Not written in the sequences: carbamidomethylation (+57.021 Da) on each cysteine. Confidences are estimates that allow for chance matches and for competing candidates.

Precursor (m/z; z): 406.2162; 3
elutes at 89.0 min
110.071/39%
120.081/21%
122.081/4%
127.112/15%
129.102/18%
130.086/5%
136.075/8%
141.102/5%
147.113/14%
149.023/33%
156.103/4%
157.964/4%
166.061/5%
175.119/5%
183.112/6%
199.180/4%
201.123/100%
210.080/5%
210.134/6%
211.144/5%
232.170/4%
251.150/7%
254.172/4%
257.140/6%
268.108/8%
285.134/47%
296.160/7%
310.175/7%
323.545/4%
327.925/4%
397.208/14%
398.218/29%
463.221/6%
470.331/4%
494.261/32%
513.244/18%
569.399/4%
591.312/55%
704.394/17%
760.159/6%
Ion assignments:
147.113 → y1 +K
310.175 → y2 +Y
397.208 → y3 +S
494.261 → y4 +P
591.312 → y5 +P
296.160 → y5++
704.394 → y6 +I
513.244 → b4
129.102 → y1-H2O
130.086 → y1-NH3
201.123 → a2
211.144 → internal IP
251.150 → internal HI
257.140 → internal FH-CO
285.134 → internal FH
398.218 → internal LFH
110.071 → imm H
120.081 → imm F
136.075 → imm Y
Assignment: DLFHIPPSYK (near certain)
Modifications: none
Formula: C59H85N13O15
Precursor mass error: -1.7 ppm
Share of listed intensity explained: 76%
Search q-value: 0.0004
Species: Mus musculus
Precursor neutral mass: 1215.627 Da
Order not shown by the fragments: D1-H4

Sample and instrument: Material from Mus musculus was analysed. Nuclear extract, anti-FLAG bead pull-down, 3xFLAG peptide elution, SDS-PAGE, in-gel trypsin digestion, StageTip cleanup; nanoLC on 50 cm EASY-Spray column, Orbitrap Fusion Lumos DDA with HCD and ion trap MS2. Sample details: strain: E14 embryonic stem cells; material: nuclear extract; genotype: endogenous N-terminal FLAG-HA-tagged Kat6b; treatment: FLAG affinity purification, bait KAT6B; extract: anti-FLAG pull-down eluate, in-gel trypsin digest. The digesting enzyme was trypsin. The instrument in this experiment was Orbitrap Fusion Lumos; ions were fragmented by HCD.